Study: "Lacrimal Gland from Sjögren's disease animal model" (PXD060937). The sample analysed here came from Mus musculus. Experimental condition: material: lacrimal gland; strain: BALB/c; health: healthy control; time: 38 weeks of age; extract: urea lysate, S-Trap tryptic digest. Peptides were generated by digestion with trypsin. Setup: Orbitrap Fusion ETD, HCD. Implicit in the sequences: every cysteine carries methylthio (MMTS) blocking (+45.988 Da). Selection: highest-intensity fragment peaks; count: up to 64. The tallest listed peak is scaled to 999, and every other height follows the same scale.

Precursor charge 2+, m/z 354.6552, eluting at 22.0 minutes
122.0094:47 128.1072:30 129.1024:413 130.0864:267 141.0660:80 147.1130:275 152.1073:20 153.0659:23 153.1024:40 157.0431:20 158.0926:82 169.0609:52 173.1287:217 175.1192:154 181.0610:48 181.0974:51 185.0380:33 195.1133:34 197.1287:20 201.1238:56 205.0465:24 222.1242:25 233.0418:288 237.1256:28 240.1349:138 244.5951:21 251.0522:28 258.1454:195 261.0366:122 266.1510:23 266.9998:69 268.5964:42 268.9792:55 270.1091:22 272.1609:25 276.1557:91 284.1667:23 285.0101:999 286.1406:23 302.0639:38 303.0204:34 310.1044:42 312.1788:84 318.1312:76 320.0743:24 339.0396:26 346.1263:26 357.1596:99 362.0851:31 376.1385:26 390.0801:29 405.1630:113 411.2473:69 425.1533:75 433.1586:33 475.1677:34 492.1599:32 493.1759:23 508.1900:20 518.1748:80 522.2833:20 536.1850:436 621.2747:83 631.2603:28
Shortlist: unknown